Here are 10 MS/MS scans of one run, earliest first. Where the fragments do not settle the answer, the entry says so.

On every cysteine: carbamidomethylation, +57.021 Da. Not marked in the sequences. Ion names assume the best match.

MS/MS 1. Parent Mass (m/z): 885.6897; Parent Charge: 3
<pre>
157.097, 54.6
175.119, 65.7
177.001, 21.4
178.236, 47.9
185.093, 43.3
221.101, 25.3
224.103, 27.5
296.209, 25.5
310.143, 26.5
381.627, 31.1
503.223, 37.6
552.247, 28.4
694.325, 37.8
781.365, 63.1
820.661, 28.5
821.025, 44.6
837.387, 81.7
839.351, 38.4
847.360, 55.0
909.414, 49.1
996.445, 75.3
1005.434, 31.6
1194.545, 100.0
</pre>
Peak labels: 175.119 y1, 694.325 y6, 909.414 y8, 996.445 y9, 1194.545 y11, 185.093 b2, 157.097 a2
Call: SPT[Phospho]SDHVN[Deamidated]GHCTSPTSQSCSSGKR
Reliability: fair, 65%
Alternative assignments: SPTSDHVNGHCTS[Phospho]PTSQSCSSGKR picked at isotope +1 [speculative, 20%]

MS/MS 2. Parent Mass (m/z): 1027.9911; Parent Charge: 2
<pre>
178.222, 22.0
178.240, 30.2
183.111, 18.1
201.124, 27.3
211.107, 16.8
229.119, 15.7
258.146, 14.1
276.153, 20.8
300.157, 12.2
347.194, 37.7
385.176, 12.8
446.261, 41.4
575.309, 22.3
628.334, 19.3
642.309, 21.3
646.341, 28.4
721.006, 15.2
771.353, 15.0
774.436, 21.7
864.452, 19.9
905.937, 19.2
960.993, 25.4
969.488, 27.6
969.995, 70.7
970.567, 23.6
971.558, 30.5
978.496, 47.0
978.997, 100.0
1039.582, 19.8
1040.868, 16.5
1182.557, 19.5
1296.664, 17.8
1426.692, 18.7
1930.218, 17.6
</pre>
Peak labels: 276.153 y2, 347.194 y3, 446.261 y4, 575.309 y5, 646.341 y6, 774.436 y7, 970.567 y9, 229.119 b2, 258.146 y2-H2O, 628.334 y6-H2O, 1039.582 y10-H3PO4, 1296.664 y12-H3PO4, 864.452 y16-H3PO4++, 211.107 b2-H2O, 385.176 b4-H2O, 642.309 b6-H2O, 771.353 b7-H2O, 1182.557 b11-H3PO4, 201.124 a2, 978.496 precursor-H3PO4++, 300.157 int(AEV), 978.997 precursor-H3PO4++ isotope
Call: EVSSKEEQS[Phospho]PVKAEVAEK picked at isotope +1
Reliability: good, 95%
Alternative assignments: none
PTMs: phosphorylation on S9; Molecular formula: C83H141N22O36P

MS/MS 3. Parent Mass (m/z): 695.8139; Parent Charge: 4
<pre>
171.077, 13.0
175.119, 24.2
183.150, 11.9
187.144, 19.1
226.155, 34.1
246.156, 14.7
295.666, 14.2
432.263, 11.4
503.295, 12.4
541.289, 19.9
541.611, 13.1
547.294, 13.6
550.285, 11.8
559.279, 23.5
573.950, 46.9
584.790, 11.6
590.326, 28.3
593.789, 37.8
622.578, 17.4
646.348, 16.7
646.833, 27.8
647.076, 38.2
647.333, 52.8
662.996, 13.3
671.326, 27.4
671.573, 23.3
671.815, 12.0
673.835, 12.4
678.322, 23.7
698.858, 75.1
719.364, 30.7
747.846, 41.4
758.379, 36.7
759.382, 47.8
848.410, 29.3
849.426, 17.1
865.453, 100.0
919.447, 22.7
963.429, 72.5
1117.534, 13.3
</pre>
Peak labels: 175.119 y1, 432.263 y3, 503.295 y4, 590.326 y5, 295.666 y5++, 719.364 y6, 848.410 y7, 919.447 y8, 1117.534 y10, 559.279 y10++, 747.846 y13++, 573.950 y15+++, 593.789 y11-H3PO4++, 698.858 y13-H3PO4++, 963.429 b8-H3PO4, 671.326 precursor-H3PO4++++, 226.155 int(PK), 671.573 precursor-H3PO4++++ isotope
Call: T[Phospho]LQRSLS[Phospho]DPKPLS[Phospho]PTAEESAKER
Reliability: speculative, 35%
Alternative assignments: TLQRS[Phospho]LS[Phospho]DPKPLS[Phospho]PTAEESAKER [speculative, 35%]; T[Phospho]LQRS[Phospho]LSDPKPLS[Phospho]PTAEESAKER [speculative, 25%]

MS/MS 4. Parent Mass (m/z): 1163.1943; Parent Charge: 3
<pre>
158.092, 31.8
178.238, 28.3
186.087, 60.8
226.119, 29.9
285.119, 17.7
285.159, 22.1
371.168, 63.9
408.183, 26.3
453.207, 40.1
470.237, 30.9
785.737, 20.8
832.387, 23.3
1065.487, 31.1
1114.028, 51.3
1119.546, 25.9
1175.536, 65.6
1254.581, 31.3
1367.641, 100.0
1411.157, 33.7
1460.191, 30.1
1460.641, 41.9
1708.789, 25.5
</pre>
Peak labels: 186.087 b2, 371.168 b4, 470.237 b5, 1367.641 b14, 1175.536 y21-H3PO4++, 1254.581 y23-H3PO4++, 1460.191 y27-H3PO4++, 453.207 b5-NH3, 1119.546 b12-NH3, 158.092 a2, 226.119 int(PQ)
Call: NAGQVVSPQSAPACAENKNDVSRENSTVDFS[Phospho]K picked at isotope +1
Reliability: speculative, 20%
Alternative assignments: NAGQVVSPQSAPACAENKNDVSRENS[Phospho]TVDFSK picked at isotope +1 [speculative, 15%]; NAGQVVSPQSAPACAENKNDVS[Phospho]RENSTVDFSK picked at isotope +1 [speculative, 15%]; NAGQVVSPQSAPACAENKNDVSRENST[Phospho]VDFSK picked at isotope +1 [speculative, 10%]

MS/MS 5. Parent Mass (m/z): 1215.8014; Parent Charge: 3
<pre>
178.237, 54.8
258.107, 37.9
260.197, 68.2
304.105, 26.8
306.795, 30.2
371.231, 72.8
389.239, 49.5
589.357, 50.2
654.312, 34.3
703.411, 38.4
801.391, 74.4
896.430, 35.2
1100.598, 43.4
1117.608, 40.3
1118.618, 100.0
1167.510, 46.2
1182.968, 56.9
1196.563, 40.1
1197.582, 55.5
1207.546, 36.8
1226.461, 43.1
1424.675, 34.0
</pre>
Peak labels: 260.197 y2, 389.239 y3, 589.357 y5, 1226.461 b11, 371.231 y3-H2O, 258.107 int(EAG)
Call: GQDNQDSSHQESSLQQEAGEDS[Phospho]VS[Phospho]S[Phospho]GETVELK
Reliability: speculative, 25%
Alternative assignments: GQDNQDSSHQESS[Phospho]LQQEAGEDS[Phospho]VS[Phospho]SGETVELK [speculative, 5%]; GQDNQDSSHQESS[Phospho]LQQEAGEDSVS[Phospho]S[Phospho]GETVELK [speculative, 5%]; GQDNQDSSHQESS[Phospho]LQQEAGEDS[Phospho]VSS[Phospho]GETVELK [speculative, 5%]

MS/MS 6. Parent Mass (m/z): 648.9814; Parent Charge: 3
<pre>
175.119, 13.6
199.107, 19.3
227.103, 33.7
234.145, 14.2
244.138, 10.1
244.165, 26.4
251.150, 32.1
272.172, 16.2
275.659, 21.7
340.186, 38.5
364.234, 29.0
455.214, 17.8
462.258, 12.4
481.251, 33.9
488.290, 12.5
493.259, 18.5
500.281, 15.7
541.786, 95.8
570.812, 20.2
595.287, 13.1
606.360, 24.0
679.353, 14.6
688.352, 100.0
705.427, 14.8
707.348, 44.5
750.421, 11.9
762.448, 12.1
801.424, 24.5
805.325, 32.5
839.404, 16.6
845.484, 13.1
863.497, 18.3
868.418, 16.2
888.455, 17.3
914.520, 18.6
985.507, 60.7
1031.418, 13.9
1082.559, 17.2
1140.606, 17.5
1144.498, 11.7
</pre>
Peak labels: 234.145 y2, 462.258 y4, 688.352 y6, 914.520 y8, 1140.606 y10, 570.812 y10++, 244.138 b2, 805.325 b7, 1031.418 b9, 1144.498 b10, 481.251 b5-H3PO4, 707.348 b7-H3PO4, 340.186 int(PEL), 455.214 int(PELD)
Call: SRPAS[Phospho]PEPELLPELDSK
Reliability: good, 95%
Alternative assignments: none
PTMs: phosphorylation on S5; Molecular formula: C81H134N21O32P; Peptide ends: one end was not made by the enzyme

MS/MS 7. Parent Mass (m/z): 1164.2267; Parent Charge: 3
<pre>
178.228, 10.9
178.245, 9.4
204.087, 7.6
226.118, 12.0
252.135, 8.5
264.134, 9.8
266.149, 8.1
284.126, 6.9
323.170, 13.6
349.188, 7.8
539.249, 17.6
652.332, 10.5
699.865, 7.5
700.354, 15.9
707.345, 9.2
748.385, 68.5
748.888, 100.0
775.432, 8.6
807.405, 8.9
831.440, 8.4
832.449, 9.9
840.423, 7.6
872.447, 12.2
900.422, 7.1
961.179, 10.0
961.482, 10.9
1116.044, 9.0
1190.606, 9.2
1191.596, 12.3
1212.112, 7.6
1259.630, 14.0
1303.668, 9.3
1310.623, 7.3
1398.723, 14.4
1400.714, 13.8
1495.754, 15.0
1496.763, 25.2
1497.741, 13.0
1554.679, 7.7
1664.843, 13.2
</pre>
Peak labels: 831.440 y9, 1398.723 y16, 699.865 y16++, 1495.754 y17, 748.385 y17++, 1190.606 b12-H3PO4, 1554.679 b15-NH3, 226.118 int(AGP), 252.135 int(PPG), 266.149 int(PPA), 284.126 int(PAD), 323.170 int(APPG), 349.188 int(PPGP), 539.249 int(PPAASD), 748.888 y17++ isotope, 832.449 y9 isotope, 1496.763 y17 isotope
Call: EQVVT[Phospho]PPAASDIPADSPAPAPPGPTGSAGPPGPPGPR picked at isotope +1
Reliability: speculative, 30%
Alternative assignments: EQVVTPPAASDIPADS[Phospho]PAPAPPGPTGSAGPPGPPGPR picked at isotope +1 [speculative, 15%]

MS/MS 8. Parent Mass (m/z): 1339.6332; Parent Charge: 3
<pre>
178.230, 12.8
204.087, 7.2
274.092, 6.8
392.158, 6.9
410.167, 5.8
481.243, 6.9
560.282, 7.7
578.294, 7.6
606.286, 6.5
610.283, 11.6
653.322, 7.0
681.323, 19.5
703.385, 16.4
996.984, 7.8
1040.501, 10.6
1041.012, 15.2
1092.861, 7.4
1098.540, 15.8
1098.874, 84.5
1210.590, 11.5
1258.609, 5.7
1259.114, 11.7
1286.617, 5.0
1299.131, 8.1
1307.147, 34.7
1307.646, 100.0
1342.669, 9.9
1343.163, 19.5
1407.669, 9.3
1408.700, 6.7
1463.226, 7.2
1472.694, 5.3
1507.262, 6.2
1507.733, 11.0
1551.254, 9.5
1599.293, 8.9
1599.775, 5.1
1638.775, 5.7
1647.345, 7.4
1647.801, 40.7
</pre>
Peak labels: 703.385 y6, 996.984 y19++, 1040.501 y20++, 1258.609 y24++, 1307.147 y25++, 1342.669 y26++, 1638.775 y32-NH3++, 1041.012 y20++ isotope, 1259.114 y24++ isotope, 1307.646 y25++ isotope, 1343.163 y26++ isotope
Call: EQTS[Phospho]PVPPSAQEAPPPLESPRPPGPPATSGCDLAGTWR picked at isotope +2
Reliability: tentative, 40%
Alternative assignments: EQTSPVPPS[Phospho]AQEAPPPLESPRPPGPPATSGCDLAGTWR picked at isotope +2 [speculative, 10%]; EQT[Phospho]SPVPPSAQEAPPPLESPRPPGPPATSGCDLAGTWR picked at isotope +2 [speculative, 5%]

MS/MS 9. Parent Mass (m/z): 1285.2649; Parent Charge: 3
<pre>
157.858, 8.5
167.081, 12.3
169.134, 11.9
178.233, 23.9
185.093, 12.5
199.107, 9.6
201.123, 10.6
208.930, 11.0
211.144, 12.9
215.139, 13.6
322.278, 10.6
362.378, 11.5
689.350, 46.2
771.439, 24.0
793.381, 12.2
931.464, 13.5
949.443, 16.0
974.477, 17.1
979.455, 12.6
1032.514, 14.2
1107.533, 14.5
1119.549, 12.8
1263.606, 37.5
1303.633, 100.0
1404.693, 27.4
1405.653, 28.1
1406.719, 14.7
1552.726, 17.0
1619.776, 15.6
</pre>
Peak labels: 771.439 y7, 931.464 y8, 1032.514 y9, 1119.549 y10, 1303.633 y12, 1404.693 y13, 201.123 b2, 1263.606 b11, 974.477 b9-H2O, 167.081 int(PS-H2O), 185.093 int(PS), 199.107 int(TP), 211.144 int(PL), 215.139 int(TL)
Call: LSEMSVTLMRDPS[Phospho]MS[Phospho]PLGAATLTPSSTCPSLIEGR picked at isotope +1
Reliability: speculative, 25%
Alternative assignments: LSEMSVTLMRDPSMS[Phospho]PLGAAT[Phospho]LTPSSTCPSLIEGR picked at isotope +1 [speculative, 15%]; LSEMSVTLMRDPSMS[Phospho]PLGAATLT[Phospho]PSSTCPSLIEGR picked at isotope +1 [speculative, 10%]

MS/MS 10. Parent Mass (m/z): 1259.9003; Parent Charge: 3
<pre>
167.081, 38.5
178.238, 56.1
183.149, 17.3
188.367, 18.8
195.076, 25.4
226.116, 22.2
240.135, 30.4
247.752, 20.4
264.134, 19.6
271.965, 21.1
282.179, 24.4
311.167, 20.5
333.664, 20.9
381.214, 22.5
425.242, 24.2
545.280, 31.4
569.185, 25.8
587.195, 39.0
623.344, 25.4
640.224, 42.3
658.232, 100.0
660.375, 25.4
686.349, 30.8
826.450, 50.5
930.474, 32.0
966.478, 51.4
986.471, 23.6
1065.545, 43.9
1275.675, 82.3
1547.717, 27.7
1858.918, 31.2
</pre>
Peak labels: 381.214 y3, 623.344 y5, 966.478 y8, 1065.545 y9, 1275.675 y11, 1858.918 y17, 686.349 y12-H2O++, 587.195 b6-H3PO4, 658.232 b7-H3PO4, 240.135 int(AAP), 282.179 int(PLA), 425.242 int(PLVD)
Call: S[Phospho]DSDEAAPAAPS[Phospho]PPPSPLAPSPSTNPLVDVELESFK picked at isotope +1
Reliability: speculative, 15%
Alternative assignments: S[Phospho]DSDEAAPAAPSPPPS[Phospho]PLAPSPSTNPLVDVELESFK picked at isotope +1 [speculative, 10%]; SDS[Phospho]DEAAPAAPS[Phospho]PPPSPLAPSPSTNPLVDVELESFK picked at isotope +1 [speculative, 10%]; SDS[Phospho]DEAAPAAPSPPPS[Phospho]PLAPSPSTNPLVDVELESFK picked at isotope +1 [speculative, 5%]

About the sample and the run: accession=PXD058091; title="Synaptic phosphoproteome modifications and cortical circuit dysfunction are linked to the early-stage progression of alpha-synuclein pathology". The sample is from Mus musculus. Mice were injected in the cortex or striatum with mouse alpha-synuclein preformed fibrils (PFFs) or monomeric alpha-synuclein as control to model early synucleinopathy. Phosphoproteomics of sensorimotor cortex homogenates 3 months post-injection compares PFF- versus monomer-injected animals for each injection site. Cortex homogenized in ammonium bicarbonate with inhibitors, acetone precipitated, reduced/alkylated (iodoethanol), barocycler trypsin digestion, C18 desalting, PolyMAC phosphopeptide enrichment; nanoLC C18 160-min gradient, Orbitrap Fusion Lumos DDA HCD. Experimental condition: strain: C57; material: sensorimotor cortex homogenate; treatment: monomeric alpha-synuclein (control); time: 3 months post-injection; extract: phosphopeptide enrichment (PolyMAC). Digestion: trypsin. Peptides were fragmented with HCD and the spectra were recorded on Orbitrap Fusion Lumos.